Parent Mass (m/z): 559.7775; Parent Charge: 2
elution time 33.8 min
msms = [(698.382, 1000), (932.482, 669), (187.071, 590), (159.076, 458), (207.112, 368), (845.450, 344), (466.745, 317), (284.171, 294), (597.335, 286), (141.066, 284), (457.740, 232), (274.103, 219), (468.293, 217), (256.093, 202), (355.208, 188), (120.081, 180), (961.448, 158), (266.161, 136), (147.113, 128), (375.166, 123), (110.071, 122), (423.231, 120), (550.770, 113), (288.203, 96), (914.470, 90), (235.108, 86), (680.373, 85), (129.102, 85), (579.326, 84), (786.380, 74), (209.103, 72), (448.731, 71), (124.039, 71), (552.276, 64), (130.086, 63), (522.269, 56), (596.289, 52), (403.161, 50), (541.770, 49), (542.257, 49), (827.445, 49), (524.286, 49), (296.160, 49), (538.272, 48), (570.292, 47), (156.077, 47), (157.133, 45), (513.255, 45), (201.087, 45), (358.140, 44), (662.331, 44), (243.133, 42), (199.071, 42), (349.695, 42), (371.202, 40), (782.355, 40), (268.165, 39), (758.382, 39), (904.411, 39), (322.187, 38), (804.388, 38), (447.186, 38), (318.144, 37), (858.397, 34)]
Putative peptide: GESFTELAHK, high
Formula: C49H75N13O17; Error: +0.1 ppm; Order not shown by the fragments: G1-E2
Peak annotations: 110.071 (imm(H)), 120.081 (imm(F)), 129.102 (y1-H2O), 130.086 (y1-NH3), 147.113 (y1), 159.076 (a2), 187.071 (b2), 207.112 (internal SF-CO), 209.103 (internal AH), 235.108 (internal SF), 243.133 (internal EL), 256.093 (b3-H2O), 266.161 (y2-H2O), 274.103 (b3), 284.171 (y2), 322.187 (internal LAH), 349.695 (y6++), 355.208 (y3), 403.161 (b4-H2O), 423.231 (y7++), 457.740 (y8-H2O++), 466.745 (y8++), 468.293 (y4), 550.770 (precursor-H2O++), 579.326 (y5-H2O), 597.335 (y5), 680.373 (y6-H2O), 698.382 (y6), 827.445 (y7-H2O), 845.450 (y7), 914.470 (y8-H2O), 932.482 (y8)

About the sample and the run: Source organism: Homo sapiens. Fragmentation method: HCD.